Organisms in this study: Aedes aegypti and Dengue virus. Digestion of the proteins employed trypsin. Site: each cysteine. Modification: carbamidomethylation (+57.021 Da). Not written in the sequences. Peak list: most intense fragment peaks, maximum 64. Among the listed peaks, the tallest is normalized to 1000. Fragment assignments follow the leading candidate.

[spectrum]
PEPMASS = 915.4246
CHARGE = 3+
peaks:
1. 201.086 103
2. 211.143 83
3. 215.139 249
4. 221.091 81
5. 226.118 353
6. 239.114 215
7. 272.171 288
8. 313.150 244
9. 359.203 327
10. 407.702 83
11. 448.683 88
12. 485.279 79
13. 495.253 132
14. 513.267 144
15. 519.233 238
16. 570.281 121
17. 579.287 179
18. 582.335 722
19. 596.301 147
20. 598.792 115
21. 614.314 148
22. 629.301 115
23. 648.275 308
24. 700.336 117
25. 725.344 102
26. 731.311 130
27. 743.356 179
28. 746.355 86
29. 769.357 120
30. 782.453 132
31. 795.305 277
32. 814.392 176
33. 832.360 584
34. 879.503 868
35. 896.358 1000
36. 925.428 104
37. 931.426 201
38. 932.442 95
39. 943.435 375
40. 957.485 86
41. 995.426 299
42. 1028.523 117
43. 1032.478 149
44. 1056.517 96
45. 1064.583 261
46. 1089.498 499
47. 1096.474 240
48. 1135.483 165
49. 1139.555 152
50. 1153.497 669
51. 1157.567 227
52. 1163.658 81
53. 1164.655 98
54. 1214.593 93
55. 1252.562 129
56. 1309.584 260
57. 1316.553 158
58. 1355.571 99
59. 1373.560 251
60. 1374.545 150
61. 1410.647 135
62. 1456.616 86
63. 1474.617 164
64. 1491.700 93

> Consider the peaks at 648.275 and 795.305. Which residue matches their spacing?
A difference of 147.030 is observed; it matches methionine (M) with oxidation, residue mass 147.035.

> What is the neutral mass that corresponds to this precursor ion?
Using (m/z − 1.00728) × 3, the mass is 2743.252 Da.

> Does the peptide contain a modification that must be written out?
Yes; oxidation on M20.

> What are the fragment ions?
y2	272.171
y3	359.203
y4	519.233
y5	648.275
y6	795.305
y7	896.358
y7(2+)	448.683
y8	995.426
y9	1096.474
y10	1153.497
y11	1316.553
y13	1474.617
b2	215.139
b6	614.314
b9	957.485
b10	1028.523
b11	1157.567
y6-CH4SO	731.311
y7-CH4SO	832.360
y8-CH4SO	931.426
y9-CH4SO	1032.478
y10-CH4SO	1089.498
y10-H2O	1135.483
y11-CH4SO	1252.562
y12-CH4SO	1309.584
y12-H2O	1355.571
y13-H2O	1456.616
b6-H2O	596.301
b11-H2O	1139.555
EA internal	201.086
GY internal	221.091
PQ internal	226.118
PQS internal	313.150
PQSSI internal	513.267

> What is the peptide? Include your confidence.
ITPQSSITEAELTGYGTVTM[+15.9949]ECSPR
Assignment confidence: fairly high, 90%

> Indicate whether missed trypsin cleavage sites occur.
Missed sites: 0.

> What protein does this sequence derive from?
Genome polyprotein (A0A291PZW2, Dengue virus), residues 444 to 468; the same sequence is also encoded elsewhere (other genes: 76).

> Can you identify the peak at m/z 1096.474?
The signal at m/z 1096.474 is annotated y9: the last 9 residues (TVTMECSPR), charge 1+.

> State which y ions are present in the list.
y2, y3, y4, y5, y6, y7, y8, y9, y10, y11 and y13.